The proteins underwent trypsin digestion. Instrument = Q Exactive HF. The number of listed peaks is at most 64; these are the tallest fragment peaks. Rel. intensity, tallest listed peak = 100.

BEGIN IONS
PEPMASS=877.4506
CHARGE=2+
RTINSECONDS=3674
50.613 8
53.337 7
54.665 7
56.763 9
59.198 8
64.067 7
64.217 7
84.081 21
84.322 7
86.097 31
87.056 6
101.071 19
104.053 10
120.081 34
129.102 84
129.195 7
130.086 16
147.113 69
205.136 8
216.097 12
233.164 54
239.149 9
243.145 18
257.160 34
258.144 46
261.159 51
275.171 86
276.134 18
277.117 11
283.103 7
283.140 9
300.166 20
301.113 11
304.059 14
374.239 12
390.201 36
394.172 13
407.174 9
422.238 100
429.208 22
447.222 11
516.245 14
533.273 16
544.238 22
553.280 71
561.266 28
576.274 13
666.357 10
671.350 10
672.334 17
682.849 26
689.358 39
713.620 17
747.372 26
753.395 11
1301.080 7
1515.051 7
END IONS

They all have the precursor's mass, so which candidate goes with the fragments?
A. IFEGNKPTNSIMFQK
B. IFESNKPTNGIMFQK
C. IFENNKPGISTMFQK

IFEGNKPTNSIMFQK, choice A.

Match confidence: near certain, 99%
Peak assignments: 147.113 y1+ | 275.171 y2+ | 422.238 y3+ | 553.280 y4+ | 666.357 y5+ | 753.395 y6+ | 533.273 y9++ | 682.849 y12++ | 747.372 y13++ | 261.159 b2+ | 390.201 b3+ | 447.222 b4+ | 561.266 b5+ | 689.358 b6+ | 129.102 y1-H2O+ | 130.086 y1-NH3+ | 257.160 y2-H2O+ | 258.144 y2-NH3+ | 429.208 b4-H2O+ | 544.238 b5-NH3+ | 671.350 b6-H2O+ | 672.334 b6-NH3+ | 233.164 a2+ | 216.097 int(TN) | 243.145 int(NK) | 276.134 int(FQ) | 277.117 int(FE) | 283.103 int(EGN-H2O) | 300.166 int(GNK) | 301.113 int(EGN) | 407.174 int(MFQ) | 84.081 immonium K-NH3 | 86.097 immonium L/I | 87.056 immonium N | 101.071 immonium Q | 104.053 immonium M | 120.081 immonium F